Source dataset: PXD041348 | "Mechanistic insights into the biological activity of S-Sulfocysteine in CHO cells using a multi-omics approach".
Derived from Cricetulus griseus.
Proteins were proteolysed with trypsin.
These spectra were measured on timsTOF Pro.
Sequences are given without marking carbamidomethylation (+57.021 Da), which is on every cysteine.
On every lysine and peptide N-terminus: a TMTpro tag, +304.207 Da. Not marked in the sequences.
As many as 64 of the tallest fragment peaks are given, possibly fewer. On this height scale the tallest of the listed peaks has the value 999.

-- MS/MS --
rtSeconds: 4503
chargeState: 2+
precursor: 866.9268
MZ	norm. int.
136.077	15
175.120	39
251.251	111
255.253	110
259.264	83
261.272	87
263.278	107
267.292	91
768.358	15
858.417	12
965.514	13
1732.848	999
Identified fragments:
175.120  y1 +R
965.514  y8
768.358  b4
858.417  precursor-NH3 2+
1732.848  precursor
136.077  Y immonium
Suggested sequence: SCTDVTEYAVQR
Posterior probability: 60%
Neutral mass: 1731.839 Da